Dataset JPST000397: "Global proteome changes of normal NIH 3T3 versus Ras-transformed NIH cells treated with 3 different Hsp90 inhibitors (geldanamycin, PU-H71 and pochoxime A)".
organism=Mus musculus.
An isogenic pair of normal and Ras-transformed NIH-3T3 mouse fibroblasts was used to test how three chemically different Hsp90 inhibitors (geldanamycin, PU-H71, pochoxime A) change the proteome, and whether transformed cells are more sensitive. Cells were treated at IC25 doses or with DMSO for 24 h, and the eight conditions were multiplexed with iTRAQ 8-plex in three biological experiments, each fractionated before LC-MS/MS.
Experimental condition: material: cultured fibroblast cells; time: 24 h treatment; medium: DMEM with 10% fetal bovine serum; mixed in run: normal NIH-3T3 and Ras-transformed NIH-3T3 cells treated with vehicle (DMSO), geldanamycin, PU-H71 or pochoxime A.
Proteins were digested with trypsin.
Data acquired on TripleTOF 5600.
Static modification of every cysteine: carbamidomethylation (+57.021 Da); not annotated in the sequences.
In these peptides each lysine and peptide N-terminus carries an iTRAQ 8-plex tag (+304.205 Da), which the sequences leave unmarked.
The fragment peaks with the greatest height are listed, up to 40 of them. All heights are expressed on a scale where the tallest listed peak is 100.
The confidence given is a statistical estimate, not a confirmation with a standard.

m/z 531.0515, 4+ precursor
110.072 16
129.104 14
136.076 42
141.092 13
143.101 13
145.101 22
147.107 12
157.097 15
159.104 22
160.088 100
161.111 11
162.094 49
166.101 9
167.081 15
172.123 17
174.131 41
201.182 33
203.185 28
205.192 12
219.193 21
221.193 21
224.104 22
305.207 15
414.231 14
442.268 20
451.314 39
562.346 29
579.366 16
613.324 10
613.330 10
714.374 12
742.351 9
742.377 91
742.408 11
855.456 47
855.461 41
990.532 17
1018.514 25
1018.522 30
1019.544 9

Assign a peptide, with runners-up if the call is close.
{"HGNEIYIAPSGVQK": "99%"}

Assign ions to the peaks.
110.072 H immonium
136.076 Y immonium
442.268 b(1)
451.314 y(1)
562.346 y(2)-NH3
579.366 y(2)
613.330 b(3)
714.374 a(4)
742.377 b(4)
855.461 b(5)
1018.522 b(6)

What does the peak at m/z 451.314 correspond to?
m/z 451.314: y(1), the last residue (K), charge 1+.

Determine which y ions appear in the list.
y1 and y2.

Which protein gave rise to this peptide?
Methylthioribulose-1-phosphate dehydratase (Apip, Q9WVQ5), residues 51 to 64.